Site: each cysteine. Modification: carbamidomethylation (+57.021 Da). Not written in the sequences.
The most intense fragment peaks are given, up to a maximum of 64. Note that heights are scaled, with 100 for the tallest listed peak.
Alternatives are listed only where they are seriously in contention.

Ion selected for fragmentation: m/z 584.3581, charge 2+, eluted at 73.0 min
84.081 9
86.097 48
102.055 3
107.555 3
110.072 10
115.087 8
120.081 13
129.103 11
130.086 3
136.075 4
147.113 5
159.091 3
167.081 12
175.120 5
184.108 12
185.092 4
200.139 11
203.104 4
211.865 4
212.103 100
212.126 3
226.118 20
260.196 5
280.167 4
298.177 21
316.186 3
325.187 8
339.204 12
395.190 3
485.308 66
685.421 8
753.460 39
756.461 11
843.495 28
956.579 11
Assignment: TTLVPPLLASR (fairly confident)
Mods: none
Mass error: -0.6 ppm
Matched intensity: 24%
Cleavages seen: 4 of 10
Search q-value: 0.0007
Precursor neutral mass: 1166.702 Da
Interpreted peaks:
- 175.120: y(1) +R
- 753.460: y(7)
- 203.104: b(2) +TT
- 316.186: b(3) +L
- 185.092: b(2)-H2O
- 298.177: b(3)-H2O
- 86.097: imm L/I

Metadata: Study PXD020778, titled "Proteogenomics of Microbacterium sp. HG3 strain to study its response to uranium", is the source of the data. Organism of origin: Microbacterium sp. Conditions of this sample: strain: HG3. Digestion: trypsin. The instrument in this experiment was Q Exactive HF.